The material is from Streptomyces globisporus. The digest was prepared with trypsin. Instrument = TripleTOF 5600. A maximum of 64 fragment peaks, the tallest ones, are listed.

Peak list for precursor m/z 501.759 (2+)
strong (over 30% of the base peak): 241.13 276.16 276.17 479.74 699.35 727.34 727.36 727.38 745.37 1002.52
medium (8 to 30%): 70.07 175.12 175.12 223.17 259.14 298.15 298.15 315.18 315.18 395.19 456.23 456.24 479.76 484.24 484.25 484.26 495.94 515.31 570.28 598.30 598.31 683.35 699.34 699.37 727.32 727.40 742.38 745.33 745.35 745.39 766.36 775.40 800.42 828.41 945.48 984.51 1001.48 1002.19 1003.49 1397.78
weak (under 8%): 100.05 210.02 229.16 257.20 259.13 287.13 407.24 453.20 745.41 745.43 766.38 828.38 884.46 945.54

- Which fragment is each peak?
  175.12 y1, 276.17 y2, 745.37 y6, 315.18 b3, 598.31 b5, 727.36 b6, 828.41 b7, 259.14 y2-NH3, 484.25 y4-H2O, 241.13 b2-NH3, 298.15 b3-NH3, 484.24 b4-NH3, 1002.52 parent, 70.07 immonium P

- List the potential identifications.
  TRGWPETR (0.98)

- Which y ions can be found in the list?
  y1, y2 and y6.

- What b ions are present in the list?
  b3, b5, b6 and b7.

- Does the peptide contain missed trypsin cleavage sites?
  Yes, 1; the enzyme did not cut after R2.